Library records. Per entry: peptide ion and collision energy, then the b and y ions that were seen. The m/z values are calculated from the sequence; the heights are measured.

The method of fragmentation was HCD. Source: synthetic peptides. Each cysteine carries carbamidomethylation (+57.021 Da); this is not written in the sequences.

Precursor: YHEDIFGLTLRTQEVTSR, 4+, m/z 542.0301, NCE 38
'175.119': 48 <y1>
'182.103': 1 <y3^2+>
'262.151': 5 <y2>
'301.130': 49 <b2>
'363.199': 18 <y3>
'430.172': 12 <b3>
'462.267': 19 <y4>
'545.199': 56 <b4>
'545.304': 37 <y9^2+>
'591.310': 9 <y5>
'595.828': 100 <y10^2+>
'652.370': 20 <y11^2+>
'658.283': 36 <b5>
'680.881': 88 <y12^2+>
'719.368': 5 <y6>
'754.415': 10 <y13^2+>
'820.416': 17 <y7>
'862.373': 15 <b7>

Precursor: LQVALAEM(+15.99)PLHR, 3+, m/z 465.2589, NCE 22
'175.119': 2 <y1>
'242.150': 41 <b2>
'261.661': 2 <y4^2+>
'312.178': 2 <y2>
'335.179': 3 <y5^2+>
'341.218': 7 <b3>
'399.700': 3 <y6^2+>
'412.255': 3 <b4>
'425.262': 1 <y3>
'435.219': 8 <y7^2+>
'491.761': 15 <y8^2+>
'522.315': 17 <y4>
'525.340': 2 <b5>
'527.279': 34 <y9^2+>
'576.813': 100 <y10^2+>
'596.377': 1 <b6>
'610.329': 1 <b11^2+>
'640.843': 11 <y11^2+>
'669.350': 3 <y5>
'725.419': 2 <b7>
'798.393': 4 <y6>
'869.430': 5 <y7>
'872.455': 1 <b8>
'982.514': 2 <y8>
'1053.551': 1 <y9>

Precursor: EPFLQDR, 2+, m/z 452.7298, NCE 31
'175.119': 24 <y1>
'227.103': 3 <b2>
'266.148': 4 <y4^2+>
'290.146': 29 <y2>
'339.682': 6 <y5^2+>
'388.208': 15 <y6^2+>
'418.204': 100 <y3>
'531.289': 58 <y4>
'678.357': 78 <y5>
'775.410': 3 <y6>

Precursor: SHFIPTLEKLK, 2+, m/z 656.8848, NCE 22
'147.113': 5 <y1>
'225.098': 90 <b2>
'260.197': 6 <y2>
'372.167': 69 <b3>
'388.292': 4 <y3>
'485.251': 72 <b4>
'517.334': 2 <y4>
'544.839': 1 <y9^2+>
'583.832': 13 <b10^2+>
'613.369': 13 <y10^2+>
'731.466': 2 <y6>
'796.435': 2 <b7>
'828.519': 100 <y7>
'925.478': 4 <b8>
'941.603': 31 <y8>
'1053.573': 4 <b9>
'1088.671': 63 <y9>
'1166.657': 3 <b10>

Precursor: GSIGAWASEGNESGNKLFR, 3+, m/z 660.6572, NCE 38
'145.061': 15 <b2>
'175.119': 90 <y1>
'322.187': 58 <y2>
'411.235': 13 <y7^2+>
'435.271': 48 <y3>
'475.756': 11 <y8^2+>
'532.778': 12 <y9^2+>
'561.289': 33 <y10^2+>
'563.366': 19 <y4>
'625.810': 17 <y11^2+>
'643.320': 9 <b7>
'669.326': 43 <y12^2+>
'704.844': 38 <y13^2+>
'734.431': 45 <y6>
'797.884': 15 <y14^2+>
'821.463': 100 <y7>
'833.403': 9 <y15^2+>
'950.505': 44 <y8>
'1064.548': 27 <y9>
'1121.570': 88 <y10>
'1250.612': 27 <y11>
'1337.644': 65 <y12>
'1408.682': 27 <y13>

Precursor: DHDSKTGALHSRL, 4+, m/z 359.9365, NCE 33
'132.102': 4 <y1>
'209.131': 1 <y5^3+>
'253.093': 100 <b2>
'256.651': 62 <y4^2+>
'285.500': 1 <y8^3+>
'288.203': 5 <y2>
'313.193': 24 <y5^2+>
'328.198': 2 <y9^3+>
'342.651': 2 <b6^2+>
'348.711': 14 <y6^2+>
'357.209': 9 <y10^3+>
'368.120': 69 <b3>
'371.162': 1 <b7^2+>
'375.235': 78 <y3>
'377.222': 52 <y7^2+>
'395.551': 2 <y11^3+>
'406.680': 3 <b8^2+>
'427.746': 40 <y8^2+>
'441.237': 2 <y12^3+>
'455.152': 10 <b4>
'463.222': 1 <b9^2+>
'491.793': 2 <y9^2+>
'512.294': 59 <y4>
'583.247': 2 <b5>
'625.378': 12 <y5>
'696.415': 5 <y6>
'753.437': 5 <y7>
'812.353': 1 <b8>
'854.484': 1 <y8>

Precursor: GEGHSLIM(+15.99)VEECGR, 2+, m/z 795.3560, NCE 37
'175.119': 78 <y1>
'187.071': 14 <b2>
'232.140': 21 <y2>
'381.152': 82 <b4>
'392.171': 73 <y3>
'468.184': 84 <b5>
'521.214': 88 <y4>
'535.253': 46 <b10^2+>
'581.268': 72 <b6>
'650.256': 60 <y5>
'694.352': 16 <b7>
'749.325': 100 <y6>
'896.360': 39 <y7>
'1009.444': 20 <y8>